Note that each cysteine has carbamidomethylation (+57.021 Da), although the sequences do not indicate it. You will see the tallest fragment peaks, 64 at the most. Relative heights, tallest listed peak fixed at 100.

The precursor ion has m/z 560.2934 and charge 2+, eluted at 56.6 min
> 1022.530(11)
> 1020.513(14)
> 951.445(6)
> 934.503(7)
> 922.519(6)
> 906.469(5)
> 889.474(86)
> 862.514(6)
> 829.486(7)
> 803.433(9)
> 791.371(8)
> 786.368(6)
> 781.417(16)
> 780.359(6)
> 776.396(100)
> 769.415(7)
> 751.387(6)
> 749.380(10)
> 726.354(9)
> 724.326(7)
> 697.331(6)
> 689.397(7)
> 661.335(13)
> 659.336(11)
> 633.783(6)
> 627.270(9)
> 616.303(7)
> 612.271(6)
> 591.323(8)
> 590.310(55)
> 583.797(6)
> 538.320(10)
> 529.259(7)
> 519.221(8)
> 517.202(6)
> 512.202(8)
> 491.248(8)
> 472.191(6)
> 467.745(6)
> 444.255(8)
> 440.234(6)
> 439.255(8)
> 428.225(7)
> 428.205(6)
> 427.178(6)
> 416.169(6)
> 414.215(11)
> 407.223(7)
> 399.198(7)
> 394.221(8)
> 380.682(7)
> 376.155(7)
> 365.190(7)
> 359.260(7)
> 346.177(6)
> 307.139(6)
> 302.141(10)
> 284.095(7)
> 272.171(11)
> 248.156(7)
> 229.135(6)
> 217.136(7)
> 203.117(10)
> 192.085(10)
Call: VMIWNLDTK
Match confidence: high, 99%
Mods: none
Molecular formula: C51H82N12O14S
Calculated mass: 1118.5794 Da
Precursor error: -6.4 ppm
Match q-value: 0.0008
From protein: Coronin-2A (CORO2A, Q92828)
Protein positions: 157-165
Organism: Homo sapiens
Precursor neutral mass: 1118.572 Da
Stretches of unproven order: N5-D7, T8-K9
Labelled peaks:
* 203.12 = a2
* 248.16 = y2
* 590.31 = y5
* 776.40 = y6
* 889.47 = y7
* 1020.51 = y8

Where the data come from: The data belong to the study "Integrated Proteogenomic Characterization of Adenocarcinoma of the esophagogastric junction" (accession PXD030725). Species of origin: Homo sapiens. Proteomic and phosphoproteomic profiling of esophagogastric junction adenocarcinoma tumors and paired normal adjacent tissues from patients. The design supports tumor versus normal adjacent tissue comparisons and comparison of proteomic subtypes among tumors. Conditions of this sample: material: esophagogastric junction tissue. Enzymatic digestion was performed using trypsin. These spectra were measured on autoflex.